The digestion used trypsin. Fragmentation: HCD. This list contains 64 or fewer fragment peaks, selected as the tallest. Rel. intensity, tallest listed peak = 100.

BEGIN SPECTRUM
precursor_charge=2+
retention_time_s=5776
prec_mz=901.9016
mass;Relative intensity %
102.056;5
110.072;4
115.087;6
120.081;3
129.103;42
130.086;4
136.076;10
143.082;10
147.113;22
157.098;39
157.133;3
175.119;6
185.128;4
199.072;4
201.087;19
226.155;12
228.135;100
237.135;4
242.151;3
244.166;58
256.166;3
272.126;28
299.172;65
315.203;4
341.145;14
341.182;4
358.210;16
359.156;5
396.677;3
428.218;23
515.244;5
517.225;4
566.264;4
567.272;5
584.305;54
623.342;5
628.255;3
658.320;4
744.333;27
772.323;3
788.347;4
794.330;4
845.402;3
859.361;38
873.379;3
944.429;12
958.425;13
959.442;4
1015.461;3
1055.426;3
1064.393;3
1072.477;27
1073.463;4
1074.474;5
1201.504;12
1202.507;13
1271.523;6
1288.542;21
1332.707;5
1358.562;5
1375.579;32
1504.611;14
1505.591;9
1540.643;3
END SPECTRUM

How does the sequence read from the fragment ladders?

The precursor's neutral mass is 1801.789 Da, given m/z 901.9016 and charge 2+.

With water plus a proton (19.018) as the starting point, the y ladder from the C-terminus reads:
y1 147.113: +128.095 = K
y2 244.166: +97.053 = P
y3 358.210: +114.044 = N
y5 584.305: +226.095 = a gap (could be E + P, in either order)
y6 744.333: +160.028 = C(+57.02)
y7 859.361: +115.028 = D
y8 958.425: +99.064 = V
y9 1072.477: +114.052 = N
y10 1201.504: +129.027 = E
y11 1288.542: +87.038 = S
y12 1375.579: +87.037 = S
y13 1504.611: +129.032 = E
The whole peptide (MH+) lies 298.18 above the last y ion, matching a gap of unknown composition

Reading from the N-terminal end, the b series starts at a proton (1.007):
b? 157.098: +156.091 = a gap (could be R, or G + V, in either order)
b? 228.135: +71.037 = A
b? 299.172: +71.037 = A
b? 428.218: +129.046 = E
b? 515.244: +87.026 = S
b? 944.429: +429.185 = a gap of unknown composition

From these steps alone: [gap 156.091]AAESSENVDC[Carbamidomethyl][gap 226.095]NPK.

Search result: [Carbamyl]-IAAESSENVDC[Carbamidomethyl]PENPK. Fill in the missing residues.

[Carbamyl]-I accounts for the 156.091 gap (calc. 156.090).
PE accounts for the 226.095 gap (calc. 226.095).
Whole peptide: calculated 1801.779 Da, measured 1801.789.

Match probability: 0.99
Labelled peaks:
imm. E	102.056
int AA-CO	115.087
a1+	129.103
y1-NH3+	130.086
int AA	143.082
y1+	147.113
b1+	157.098
int AE	201.087
y2-H2O+	226.155
b2+	228.135
y2+	244.166
int AAE	272.126
b3+	299.172
int PEN	341.145
y3-NH3+	341.182
y3+	358.210
int AAES	359.156
b4+	428.218
b5+	515.244
y5-NH3+	567.272
y5+	584.305
y6+	744.333
y7+	859.361
b9+	944.429
y8+	958.425
y9+	1072.477
y10+	1201.504
y10+ iso1	1202.507
y11-NH3+	1271.523
y11+	1288.542
y12-NH3+	1358.562
y12+	1375.579
y13+	1504.611